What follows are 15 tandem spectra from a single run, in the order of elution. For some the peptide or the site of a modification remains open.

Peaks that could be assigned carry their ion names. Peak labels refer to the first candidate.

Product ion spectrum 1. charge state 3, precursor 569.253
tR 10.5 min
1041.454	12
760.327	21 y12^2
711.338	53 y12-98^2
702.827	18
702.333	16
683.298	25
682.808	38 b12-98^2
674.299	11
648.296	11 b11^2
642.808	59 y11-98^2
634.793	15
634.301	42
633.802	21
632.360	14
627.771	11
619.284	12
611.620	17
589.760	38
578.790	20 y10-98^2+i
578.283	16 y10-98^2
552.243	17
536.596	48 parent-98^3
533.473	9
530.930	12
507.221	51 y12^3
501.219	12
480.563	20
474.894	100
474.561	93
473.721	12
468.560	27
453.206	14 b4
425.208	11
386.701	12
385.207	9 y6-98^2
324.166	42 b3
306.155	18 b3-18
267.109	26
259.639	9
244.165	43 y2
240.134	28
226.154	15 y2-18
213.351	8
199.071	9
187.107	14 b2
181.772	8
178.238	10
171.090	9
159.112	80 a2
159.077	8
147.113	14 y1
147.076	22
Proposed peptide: SVHESGQNHRYS(ph)PK (confidence 0.99)
PTMs: phosphorylation on S12

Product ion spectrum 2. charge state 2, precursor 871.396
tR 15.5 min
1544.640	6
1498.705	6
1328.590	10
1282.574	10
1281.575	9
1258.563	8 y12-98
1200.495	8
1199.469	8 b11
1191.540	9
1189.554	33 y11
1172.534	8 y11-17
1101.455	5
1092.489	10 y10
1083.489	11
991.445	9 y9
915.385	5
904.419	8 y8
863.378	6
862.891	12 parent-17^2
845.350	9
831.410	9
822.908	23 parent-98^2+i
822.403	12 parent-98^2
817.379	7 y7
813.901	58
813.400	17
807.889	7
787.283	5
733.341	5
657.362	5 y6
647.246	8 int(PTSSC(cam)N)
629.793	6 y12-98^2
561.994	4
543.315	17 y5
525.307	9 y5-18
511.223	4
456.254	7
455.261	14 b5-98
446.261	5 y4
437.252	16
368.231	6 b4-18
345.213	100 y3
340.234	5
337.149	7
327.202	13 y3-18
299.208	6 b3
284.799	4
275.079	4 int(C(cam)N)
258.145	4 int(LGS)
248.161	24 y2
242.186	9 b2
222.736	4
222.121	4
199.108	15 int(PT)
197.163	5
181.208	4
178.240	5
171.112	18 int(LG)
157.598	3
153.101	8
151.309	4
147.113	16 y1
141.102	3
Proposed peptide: KLGSS(ph)PTSSC(cam)NPTPTK (confidence 0.90) / KLGS(ph)SPTSSC(cam)NPTPTK (confidence 0.05)
The peaks do not settle the modification site.
PTMs: phosphorylation on S5 and carbamidomethylation on C10

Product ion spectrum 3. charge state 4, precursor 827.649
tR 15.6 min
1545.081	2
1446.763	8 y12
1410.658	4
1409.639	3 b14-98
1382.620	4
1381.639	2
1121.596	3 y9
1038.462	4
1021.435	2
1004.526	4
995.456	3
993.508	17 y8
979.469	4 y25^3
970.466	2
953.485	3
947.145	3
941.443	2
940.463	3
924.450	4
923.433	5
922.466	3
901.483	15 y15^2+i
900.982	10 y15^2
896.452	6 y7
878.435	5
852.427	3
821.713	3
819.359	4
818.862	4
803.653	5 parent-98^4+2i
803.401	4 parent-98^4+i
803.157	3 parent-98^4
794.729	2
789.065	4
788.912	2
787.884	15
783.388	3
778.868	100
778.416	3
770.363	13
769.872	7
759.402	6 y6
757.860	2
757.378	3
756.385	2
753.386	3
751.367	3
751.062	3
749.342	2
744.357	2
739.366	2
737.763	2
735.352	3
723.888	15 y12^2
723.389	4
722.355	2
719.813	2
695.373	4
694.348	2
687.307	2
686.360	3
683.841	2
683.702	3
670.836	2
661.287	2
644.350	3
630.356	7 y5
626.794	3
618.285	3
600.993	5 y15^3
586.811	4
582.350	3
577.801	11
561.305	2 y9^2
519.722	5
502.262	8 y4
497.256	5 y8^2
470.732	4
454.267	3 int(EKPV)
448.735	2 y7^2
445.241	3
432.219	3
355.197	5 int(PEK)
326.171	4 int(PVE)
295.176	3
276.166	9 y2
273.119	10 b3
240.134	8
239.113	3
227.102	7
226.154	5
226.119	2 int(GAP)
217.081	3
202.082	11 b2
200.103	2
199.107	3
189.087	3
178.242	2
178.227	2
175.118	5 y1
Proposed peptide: SNAVS(ph)PTRNEENGAPEKPVEKPHEKPETR (confidence 0.85) / SNAVSPT(ph)RNEENGAPEKPVEKPHEKPETR (confidence 0.05)
The peaks do not settle the modification site.
PTMs: phosphorylation on S5

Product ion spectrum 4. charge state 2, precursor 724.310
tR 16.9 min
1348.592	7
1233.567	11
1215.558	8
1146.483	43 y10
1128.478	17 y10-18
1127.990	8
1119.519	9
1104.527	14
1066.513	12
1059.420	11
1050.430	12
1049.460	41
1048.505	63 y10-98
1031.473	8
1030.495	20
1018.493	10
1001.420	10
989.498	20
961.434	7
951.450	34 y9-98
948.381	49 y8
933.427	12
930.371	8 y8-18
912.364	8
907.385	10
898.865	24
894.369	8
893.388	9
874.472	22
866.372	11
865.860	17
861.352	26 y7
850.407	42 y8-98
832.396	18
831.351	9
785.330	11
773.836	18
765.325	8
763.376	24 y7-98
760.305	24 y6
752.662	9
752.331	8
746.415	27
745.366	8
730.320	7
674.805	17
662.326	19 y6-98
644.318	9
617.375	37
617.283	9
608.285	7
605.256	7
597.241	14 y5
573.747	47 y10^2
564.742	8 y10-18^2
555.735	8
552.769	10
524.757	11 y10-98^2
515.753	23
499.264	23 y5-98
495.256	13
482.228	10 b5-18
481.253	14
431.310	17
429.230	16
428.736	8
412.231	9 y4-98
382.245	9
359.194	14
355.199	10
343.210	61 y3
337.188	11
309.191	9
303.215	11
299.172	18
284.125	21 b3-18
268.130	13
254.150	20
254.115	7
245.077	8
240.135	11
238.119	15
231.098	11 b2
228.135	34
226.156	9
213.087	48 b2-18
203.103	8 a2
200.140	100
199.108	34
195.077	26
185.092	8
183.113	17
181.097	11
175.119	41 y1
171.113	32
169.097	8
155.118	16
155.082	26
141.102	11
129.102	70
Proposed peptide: ETAPTSTYSS(ph)PAR (confidence 0.95)
PTMs: phosphorylation on S10

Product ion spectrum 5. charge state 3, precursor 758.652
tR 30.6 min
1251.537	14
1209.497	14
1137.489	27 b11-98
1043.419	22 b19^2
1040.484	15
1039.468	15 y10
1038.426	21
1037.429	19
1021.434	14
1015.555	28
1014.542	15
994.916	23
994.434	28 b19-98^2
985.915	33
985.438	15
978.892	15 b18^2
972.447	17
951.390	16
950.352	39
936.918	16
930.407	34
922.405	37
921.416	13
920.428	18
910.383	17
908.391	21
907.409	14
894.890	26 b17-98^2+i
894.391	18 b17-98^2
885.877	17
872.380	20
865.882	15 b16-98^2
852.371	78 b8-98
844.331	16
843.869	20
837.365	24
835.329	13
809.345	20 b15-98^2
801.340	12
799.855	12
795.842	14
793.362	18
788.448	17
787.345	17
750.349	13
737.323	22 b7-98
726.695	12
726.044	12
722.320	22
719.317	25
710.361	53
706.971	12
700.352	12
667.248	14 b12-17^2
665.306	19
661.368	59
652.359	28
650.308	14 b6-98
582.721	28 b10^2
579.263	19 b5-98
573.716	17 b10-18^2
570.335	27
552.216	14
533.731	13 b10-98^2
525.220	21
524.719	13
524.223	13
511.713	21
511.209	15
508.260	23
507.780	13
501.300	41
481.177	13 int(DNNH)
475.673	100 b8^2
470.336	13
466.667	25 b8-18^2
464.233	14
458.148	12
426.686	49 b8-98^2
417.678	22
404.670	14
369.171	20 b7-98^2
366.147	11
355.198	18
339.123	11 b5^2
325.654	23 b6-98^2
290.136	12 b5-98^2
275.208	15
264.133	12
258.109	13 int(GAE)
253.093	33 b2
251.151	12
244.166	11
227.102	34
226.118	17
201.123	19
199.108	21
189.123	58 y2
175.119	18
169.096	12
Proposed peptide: DHRTS(ph)ASDVDADNNHLGAEVA (confidence 0.70) / DHRT(ph)SASDVDADNNHLGAEVA (confidence 0.30)
The peaks do not settle the modification site.

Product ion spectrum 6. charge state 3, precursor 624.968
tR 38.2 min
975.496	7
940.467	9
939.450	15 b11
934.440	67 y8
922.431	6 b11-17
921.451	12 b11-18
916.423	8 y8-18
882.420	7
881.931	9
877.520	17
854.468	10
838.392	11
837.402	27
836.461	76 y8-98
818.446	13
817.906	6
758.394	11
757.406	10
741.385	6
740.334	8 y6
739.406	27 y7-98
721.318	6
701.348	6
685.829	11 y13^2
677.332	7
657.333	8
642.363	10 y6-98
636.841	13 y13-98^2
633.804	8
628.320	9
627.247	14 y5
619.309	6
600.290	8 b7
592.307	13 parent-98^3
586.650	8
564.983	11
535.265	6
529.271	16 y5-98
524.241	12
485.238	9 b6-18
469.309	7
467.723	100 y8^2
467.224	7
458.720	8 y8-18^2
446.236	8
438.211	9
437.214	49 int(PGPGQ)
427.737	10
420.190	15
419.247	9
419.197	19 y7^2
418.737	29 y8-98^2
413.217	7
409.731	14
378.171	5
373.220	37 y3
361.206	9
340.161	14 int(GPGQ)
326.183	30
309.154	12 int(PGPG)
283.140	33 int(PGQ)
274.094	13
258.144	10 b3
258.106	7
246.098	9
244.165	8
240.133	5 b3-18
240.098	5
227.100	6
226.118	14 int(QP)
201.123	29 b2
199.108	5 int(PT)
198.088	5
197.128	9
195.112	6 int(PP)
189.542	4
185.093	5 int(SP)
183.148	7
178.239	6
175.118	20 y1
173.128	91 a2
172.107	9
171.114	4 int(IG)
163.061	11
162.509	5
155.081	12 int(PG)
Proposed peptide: SIGSASPGPGQPPLSS(ph)PTR (confidence 0.85) / SIGSASPGPGQPPLS(ph)SPTR (confidence 0.15)
The peaks do not settle the modification site.
PTMs: phosphorylation on S16

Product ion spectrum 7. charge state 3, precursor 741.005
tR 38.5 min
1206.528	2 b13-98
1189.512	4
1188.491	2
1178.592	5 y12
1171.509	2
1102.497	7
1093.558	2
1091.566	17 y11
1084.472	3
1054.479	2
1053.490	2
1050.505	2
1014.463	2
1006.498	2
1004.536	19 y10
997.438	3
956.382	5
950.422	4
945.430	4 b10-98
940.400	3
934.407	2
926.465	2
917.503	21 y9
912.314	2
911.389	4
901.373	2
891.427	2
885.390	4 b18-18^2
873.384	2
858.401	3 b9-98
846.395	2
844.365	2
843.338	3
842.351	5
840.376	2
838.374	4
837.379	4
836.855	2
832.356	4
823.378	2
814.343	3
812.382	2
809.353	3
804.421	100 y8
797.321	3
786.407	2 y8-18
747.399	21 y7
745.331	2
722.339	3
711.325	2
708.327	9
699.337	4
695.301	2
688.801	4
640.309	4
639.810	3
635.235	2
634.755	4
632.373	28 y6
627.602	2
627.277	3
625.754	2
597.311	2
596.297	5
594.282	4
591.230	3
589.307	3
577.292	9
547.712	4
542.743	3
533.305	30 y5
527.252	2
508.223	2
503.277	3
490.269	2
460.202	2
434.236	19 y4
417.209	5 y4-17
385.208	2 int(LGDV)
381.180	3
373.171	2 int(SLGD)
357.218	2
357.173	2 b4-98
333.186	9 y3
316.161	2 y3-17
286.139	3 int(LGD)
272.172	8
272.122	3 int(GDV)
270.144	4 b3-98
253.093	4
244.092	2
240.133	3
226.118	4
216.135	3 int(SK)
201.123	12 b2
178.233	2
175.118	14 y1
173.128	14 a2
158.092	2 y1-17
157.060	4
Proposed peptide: LSS(ph)SKSGDNSSSSLGDVVTGTR (confidence 0.40) / LSSSKS(ph)GDNSSSSLGDVVTGTR (confidence 0.35) / LSSS(ph)KSGDNSSSSLGDVVTGTR (confidence 0.15) / LSSSKSGDNS(ph)SSSLGDVVTGTR (confidence 0.05)
The peaks do not settle the modification site.

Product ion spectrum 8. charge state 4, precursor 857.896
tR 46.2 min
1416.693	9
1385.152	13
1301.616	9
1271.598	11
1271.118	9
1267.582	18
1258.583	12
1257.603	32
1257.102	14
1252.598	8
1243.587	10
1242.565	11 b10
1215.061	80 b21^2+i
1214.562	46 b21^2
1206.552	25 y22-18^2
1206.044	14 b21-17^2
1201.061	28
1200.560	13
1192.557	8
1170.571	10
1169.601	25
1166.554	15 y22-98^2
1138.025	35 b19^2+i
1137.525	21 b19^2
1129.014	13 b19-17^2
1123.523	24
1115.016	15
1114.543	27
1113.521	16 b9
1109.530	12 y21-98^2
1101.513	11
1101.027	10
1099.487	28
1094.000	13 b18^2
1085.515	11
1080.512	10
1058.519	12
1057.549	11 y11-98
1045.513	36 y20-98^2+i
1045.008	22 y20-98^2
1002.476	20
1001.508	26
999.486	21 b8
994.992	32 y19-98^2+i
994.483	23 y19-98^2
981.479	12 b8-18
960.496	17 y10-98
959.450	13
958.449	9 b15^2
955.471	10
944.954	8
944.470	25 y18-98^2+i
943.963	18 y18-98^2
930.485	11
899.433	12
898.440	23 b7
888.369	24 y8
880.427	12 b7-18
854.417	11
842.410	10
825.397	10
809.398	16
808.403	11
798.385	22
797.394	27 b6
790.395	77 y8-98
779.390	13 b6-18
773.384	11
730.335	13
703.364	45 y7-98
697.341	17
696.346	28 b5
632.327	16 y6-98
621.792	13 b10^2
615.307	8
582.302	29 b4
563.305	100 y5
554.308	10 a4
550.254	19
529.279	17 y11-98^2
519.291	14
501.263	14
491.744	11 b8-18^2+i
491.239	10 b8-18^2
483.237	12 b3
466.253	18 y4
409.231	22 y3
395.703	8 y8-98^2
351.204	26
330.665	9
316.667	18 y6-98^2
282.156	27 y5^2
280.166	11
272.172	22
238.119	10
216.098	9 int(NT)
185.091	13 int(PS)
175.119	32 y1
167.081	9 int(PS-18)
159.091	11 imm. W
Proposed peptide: RYYVNTTTNETTWERPSSSPGISAS(ph)PGPHR (confidence 0.99)
PTMs: phosphorylation on S25

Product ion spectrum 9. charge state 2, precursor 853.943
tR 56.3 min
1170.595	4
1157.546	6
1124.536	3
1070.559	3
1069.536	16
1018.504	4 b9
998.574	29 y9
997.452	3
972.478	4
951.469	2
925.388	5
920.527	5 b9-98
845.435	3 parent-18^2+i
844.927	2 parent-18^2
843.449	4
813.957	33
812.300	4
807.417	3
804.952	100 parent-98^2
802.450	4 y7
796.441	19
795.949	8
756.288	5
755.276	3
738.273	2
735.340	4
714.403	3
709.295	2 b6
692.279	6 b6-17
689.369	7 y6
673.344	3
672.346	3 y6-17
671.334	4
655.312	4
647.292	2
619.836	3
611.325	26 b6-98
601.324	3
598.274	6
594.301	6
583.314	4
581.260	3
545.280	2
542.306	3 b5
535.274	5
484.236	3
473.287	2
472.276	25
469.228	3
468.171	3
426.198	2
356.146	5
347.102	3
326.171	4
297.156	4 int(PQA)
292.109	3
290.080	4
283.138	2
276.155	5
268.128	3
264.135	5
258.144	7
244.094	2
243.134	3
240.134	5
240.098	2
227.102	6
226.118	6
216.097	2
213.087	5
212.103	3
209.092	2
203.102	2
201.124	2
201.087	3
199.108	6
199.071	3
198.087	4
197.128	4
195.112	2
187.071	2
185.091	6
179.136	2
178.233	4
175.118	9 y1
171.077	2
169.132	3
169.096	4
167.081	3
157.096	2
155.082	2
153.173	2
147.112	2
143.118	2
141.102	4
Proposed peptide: RLASNS(ph)PVLPQAFAR (confidence 0.90)
PTMs: phosphorylation on S6

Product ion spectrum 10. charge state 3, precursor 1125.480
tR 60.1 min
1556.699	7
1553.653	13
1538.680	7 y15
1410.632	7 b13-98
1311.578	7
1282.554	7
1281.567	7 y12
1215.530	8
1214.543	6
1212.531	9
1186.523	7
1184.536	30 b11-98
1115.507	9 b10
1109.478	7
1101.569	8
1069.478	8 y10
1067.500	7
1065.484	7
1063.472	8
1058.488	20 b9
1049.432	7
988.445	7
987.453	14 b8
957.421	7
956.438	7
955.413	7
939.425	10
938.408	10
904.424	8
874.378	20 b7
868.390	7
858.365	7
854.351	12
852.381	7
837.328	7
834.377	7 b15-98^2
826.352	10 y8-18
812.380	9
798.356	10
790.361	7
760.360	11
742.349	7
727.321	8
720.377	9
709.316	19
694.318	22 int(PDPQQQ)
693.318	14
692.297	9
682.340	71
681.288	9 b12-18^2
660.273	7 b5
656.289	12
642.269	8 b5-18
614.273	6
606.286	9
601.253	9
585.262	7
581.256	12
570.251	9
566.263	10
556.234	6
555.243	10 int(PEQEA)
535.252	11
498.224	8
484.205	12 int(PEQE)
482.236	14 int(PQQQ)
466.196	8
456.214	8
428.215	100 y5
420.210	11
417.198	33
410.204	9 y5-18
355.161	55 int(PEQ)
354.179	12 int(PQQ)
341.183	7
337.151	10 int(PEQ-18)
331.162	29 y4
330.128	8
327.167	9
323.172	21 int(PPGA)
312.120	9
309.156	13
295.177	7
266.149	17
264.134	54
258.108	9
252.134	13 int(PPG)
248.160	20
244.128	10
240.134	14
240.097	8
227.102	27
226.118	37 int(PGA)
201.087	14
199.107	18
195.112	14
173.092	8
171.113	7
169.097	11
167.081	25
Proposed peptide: MDEQRVDLAGS(ph)PEQEASGLPDPQQQC(cam)PPGAS (confidence 0.80) / MDEQRVDLAGSPEQEAS(ph)GLPDPQQQC(cam)PPGAS (confidence 0.10)
The peaks do not settle the modification site.

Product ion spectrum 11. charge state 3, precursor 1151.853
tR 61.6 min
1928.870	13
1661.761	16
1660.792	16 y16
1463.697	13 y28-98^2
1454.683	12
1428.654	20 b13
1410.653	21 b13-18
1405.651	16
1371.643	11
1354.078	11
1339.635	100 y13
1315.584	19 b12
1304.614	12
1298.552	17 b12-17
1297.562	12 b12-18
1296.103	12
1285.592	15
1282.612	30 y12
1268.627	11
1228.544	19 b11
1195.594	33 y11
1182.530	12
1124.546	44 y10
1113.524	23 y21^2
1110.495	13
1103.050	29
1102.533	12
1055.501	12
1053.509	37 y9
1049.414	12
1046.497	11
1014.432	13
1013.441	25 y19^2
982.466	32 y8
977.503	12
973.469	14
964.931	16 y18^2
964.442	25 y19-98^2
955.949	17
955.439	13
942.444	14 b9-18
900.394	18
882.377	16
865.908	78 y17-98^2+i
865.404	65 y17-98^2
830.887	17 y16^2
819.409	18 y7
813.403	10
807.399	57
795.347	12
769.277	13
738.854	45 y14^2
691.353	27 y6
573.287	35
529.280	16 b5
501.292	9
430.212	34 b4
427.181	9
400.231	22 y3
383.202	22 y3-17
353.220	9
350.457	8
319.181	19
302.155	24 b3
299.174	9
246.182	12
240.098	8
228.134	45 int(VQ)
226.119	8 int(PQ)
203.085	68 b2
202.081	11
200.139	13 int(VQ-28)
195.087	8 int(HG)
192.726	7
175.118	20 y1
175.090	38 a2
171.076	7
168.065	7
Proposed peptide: AMVQVSDQTMHSIPTS(ph)PSHGSAAAYQGFSPQR (confidence 0.95)
PTMs: phosphorylation on S16

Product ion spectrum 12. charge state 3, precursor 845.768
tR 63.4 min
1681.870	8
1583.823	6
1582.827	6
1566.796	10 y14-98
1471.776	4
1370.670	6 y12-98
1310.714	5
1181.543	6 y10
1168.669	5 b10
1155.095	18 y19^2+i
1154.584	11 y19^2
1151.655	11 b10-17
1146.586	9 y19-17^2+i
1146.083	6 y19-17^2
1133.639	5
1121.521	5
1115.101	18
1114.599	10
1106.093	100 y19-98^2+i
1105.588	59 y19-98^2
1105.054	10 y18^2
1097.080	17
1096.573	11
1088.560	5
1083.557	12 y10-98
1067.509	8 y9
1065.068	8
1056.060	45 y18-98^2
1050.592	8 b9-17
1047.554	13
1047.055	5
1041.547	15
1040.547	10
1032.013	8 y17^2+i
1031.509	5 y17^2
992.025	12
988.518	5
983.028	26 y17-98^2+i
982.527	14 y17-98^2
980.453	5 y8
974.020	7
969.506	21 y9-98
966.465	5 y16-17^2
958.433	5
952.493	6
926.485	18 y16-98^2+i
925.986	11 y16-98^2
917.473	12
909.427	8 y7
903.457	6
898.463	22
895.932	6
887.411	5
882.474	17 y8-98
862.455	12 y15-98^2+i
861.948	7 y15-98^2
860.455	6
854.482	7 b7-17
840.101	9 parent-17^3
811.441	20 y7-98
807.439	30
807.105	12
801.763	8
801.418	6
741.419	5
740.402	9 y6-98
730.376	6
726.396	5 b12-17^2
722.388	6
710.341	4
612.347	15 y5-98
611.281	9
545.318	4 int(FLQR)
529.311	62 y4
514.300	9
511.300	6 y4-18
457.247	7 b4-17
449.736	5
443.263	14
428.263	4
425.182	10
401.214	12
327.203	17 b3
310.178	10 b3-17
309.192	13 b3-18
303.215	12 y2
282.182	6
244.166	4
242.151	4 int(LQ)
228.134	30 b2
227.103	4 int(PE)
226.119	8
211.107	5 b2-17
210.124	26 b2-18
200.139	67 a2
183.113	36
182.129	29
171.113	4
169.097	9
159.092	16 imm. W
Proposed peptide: QVVFLQRPVTWNSAAQT(ph)PERK (confidence 0.99)
PTMs: phosphorylation on T17

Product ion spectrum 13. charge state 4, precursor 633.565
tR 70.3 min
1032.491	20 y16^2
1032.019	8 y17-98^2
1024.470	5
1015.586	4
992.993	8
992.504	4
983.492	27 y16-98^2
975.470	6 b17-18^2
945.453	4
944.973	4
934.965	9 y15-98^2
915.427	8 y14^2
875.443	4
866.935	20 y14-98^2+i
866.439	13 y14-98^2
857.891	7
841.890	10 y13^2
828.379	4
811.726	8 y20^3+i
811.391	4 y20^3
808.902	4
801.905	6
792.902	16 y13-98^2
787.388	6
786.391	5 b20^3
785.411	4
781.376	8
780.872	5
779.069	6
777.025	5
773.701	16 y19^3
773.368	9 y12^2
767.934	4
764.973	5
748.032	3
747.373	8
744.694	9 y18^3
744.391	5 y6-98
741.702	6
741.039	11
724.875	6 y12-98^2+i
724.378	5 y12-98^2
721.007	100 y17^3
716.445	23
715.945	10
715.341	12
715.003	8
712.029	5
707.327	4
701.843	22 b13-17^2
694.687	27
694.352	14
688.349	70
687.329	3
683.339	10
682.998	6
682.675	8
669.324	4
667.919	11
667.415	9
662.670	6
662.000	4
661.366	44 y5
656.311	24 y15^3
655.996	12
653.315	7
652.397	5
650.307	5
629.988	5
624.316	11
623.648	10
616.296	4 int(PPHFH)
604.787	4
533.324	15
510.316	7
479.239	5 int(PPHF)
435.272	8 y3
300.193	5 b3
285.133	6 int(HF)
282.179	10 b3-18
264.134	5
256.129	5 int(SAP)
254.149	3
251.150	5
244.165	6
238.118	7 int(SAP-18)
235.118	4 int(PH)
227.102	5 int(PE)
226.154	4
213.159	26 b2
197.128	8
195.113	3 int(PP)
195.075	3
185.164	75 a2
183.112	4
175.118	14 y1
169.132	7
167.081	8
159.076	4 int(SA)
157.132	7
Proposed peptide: VLSAPPHFHFGQTNRT(ph)PEFLR (confidence 0.80) / VLSAPPHFHFGQT(ph)NRTPEFLR (confidence 0.15)
The peaks do not settle the modification site.

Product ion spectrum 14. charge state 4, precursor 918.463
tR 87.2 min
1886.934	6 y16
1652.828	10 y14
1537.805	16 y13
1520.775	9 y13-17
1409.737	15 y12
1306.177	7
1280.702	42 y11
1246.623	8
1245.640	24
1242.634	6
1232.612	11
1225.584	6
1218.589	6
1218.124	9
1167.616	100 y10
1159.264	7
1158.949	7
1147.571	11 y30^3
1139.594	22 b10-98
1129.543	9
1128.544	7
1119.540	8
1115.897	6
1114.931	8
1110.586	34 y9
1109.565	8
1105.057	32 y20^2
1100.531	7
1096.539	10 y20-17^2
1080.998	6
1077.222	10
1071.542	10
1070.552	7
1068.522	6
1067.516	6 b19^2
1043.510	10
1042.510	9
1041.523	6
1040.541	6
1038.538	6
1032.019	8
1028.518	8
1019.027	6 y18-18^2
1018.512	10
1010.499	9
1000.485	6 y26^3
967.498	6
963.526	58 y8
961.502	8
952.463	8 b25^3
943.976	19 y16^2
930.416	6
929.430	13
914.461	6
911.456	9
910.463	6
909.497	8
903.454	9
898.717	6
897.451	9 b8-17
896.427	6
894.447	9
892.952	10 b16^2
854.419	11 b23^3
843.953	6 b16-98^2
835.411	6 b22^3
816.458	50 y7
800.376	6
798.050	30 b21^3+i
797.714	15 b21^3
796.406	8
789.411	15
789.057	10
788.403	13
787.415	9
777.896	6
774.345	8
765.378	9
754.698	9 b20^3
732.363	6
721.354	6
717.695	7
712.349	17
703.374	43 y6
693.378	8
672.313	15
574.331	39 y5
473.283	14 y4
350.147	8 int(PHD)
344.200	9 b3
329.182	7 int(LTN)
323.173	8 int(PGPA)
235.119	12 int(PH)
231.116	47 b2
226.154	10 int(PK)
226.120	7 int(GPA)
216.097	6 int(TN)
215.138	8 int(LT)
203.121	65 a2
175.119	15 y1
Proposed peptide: VMLTNIQNRS(ph)PKPGPAPHDQELGFFLETGLQR (confidence 0.90) / VMLT(ph)NIQNRSPKPGPAPHDQELGFFLETGLQR (confidence 0.05)
The peaks do not settle the modification site.
PTMs: phosphorylation on S10

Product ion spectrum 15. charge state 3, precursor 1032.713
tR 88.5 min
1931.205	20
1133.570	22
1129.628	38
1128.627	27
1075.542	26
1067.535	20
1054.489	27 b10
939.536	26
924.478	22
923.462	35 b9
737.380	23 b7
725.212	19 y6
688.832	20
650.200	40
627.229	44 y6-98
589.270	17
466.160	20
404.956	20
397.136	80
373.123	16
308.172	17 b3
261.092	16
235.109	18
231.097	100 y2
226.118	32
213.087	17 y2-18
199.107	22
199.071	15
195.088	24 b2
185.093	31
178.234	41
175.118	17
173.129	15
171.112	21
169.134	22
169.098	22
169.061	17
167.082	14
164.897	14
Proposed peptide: GHLTSLQDAMC(cam)ETMEGQLS(ph)SDPDS(ph)DPD (confidence 0.50) / GHLTSLQDAMC(cam)ETMEGQLSS(ph)DPDS(ph)DPD (confidence 0.20) / GHLTSLQDAMC(cam)ET(ph)MEGQLSSDPDS(ph)DPD (confidence 0.20)
The peaks do not settle the modification site.

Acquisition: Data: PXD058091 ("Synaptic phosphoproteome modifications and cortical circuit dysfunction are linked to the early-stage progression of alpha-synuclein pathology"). The sample was taken from Mus musculus. Experimental condition: strain: C57; material: sensorimotor cortex homogenate; treatment: alpha-synuclein preformed fibrils; time: 3 months post-injection; extract: phosphopeptide enrichment (PolyMAC). The proteins had been digested by trypsin. Acquisition details: instrument Orbitrap Fusion Lumos, fragmentation HCD.